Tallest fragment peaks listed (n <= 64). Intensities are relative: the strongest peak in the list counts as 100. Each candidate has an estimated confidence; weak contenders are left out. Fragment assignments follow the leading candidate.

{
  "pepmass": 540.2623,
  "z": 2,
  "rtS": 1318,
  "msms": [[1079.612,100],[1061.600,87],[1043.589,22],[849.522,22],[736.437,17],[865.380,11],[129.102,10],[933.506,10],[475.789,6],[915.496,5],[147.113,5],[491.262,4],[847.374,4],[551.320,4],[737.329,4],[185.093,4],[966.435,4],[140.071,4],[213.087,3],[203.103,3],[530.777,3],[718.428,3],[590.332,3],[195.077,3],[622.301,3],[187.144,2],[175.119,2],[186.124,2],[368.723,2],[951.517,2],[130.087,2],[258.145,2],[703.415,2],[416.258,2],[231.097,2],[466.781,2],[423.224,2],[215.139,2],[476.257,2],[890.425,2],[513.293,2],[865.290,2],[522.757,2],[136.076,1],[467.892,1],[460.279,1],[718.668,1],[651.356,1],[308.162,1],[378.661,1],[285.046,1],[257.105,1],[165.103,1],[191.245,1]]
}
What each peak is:
175.119	y1
491.262	y4
622.301	y5
737.329	y6
865.380	y7
966.435	y8
215.139	b2
847.374	y7-H2O
187.144	a2
Best match: LTQDMSTQR (prob. 0.90)
Modifications: none | Theoretical neutral mass: 1078.5077 Da | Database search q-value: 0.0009 | Protein match: Serine/threonine-protein kinase SMG1 (SMG1, Q96Q15) | Protein positions: 3379-3387 | Precursor neutral mass: 1078.510 Da | Stretches of unproven order: S6-Q8
Probably mixed in: ETIGKKFEK, 2+, precursor 540.31. Ions: y1 147.113, b2 231.097, y3 423.224, y4 551.320, y6 736.437, y7 849.522, b8 933.506

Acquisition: Material from Homo sapiens was analysed. Recorded for this sample: material: primary tumor tissue (colon); clinical group: colorectal adenocarcinoma; extract: HLA class I peptides (W6/32 immunoprecipitation). Undigested sample; no protease applied. Mass spectrometer used: Orbitrap Ascend.